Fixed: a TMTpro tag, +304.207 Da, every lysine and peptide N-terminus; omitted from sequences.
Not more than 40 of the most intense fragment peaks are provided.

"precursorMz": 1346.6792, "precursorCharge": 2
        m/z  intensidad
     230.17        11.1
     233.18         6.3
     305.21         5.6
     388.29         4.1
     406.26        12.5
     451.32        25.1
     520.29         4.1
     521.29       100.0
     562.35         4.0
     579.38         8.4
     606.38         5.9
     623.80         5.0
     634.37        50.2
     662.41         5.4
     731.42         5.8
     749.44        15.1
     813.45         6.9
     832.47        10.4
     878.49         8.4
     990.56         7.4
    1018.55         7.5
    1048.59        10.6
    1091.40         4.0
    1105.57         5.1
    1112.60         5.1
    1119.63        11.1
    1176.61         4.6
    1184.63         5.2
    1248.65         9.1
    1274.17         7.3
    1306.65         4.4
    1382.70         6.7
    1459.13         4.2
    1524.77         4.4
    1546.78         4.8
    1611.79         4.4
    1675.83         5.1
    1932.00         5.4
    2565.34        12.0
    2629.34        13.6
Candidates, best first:
  TDLPTWSAAM[Oxidation]DAGLESM[Oxidation]QK, probability 0.99
Mods: oxidation on M10 and oxidation on M17; Chemical formula: C103[13C]14H188N24[15N]4O39S2; Calculated monoisotopic mass: 2691.3381 Da; Matched intensity: 71%; Cleavages seen: 11 of 18; Measured neutral mass: 2691.344 Da
Peak annotations:
305.21 intact tag
406.26 b1+
451.32 y1+
521.29 b2+
562.35 y2-NH3+
579.38 y2+
606.38 a3+
634.37 b3+
662.41 y3-CH4SO+
731.42 b4+
749.44 y4-CH4SO+
813.45 y4+
832.47 b5+
878.49 y5-CH4SO+
990.56 a6+
1018.55 b6+
1048.59 y7-CH4SO+
1112.60 y7+
1119.63 y8-CH4SO+
1176.61 b8+

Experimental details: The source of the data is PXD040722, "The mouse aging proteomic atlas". Source organism: Mus musculus. The protease here was trypsin. MS instrument: Orbitrap Fusion Lumos.